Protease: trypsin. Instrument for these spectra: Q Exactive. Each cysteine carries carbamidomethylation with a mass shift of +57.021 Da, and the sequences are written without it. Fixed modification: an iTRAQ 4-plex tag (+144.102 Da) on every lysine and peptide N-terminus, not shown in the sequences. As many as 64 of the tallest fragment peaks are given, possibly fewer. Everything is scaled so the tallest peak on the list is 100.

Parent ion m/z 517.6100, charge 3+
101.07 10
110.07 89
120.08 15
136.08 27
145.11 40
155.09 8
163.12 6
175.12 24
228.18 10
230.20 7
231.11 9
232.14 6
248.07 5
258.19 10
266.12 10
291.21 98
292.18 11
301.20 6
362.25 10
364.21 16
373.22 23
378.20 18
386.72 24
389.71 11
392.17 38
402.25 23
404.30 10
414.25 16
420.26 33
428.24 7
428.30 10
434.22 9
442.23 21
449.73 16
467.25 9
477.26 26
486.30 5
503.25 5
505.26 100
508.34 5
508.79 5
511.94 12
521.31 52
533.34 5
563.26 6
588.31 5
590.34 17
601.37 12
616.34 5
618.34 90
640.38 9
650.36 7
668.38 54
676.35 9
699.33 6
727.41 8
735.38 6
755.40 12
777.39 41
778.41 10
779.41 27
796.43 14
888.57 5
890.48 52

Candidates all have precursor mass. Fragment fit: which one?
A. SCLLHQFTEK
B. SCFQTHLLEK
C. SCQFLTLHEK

Option A.

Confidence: confident
Fragment matches: y1 = 291.21, y2 = 420.26, y3 = 521.31, y4 = 668.38, y5 = 796.43, y6 2+ = 467.25, b1 = 232.14, b2 = 392.17, b3 = 505.26, b4 = 618.34, b5 = 755.40, b5 2+ = 378.20, b6 2+ = 442.23, y2-H2O = 402.25, y4-H2O = 650.36, y5-NH3 = 779.41, y5-H2O 2+ = 389.71, a3 = 477.26, a4 = 590.34, a5 = 727.41, parent-NH3 3+ = 511.94, int(HQ) = 266.12, imm. Q = 101.07, imm. H = 110.07, imm. F = 120.08, cleaved tag = 145.11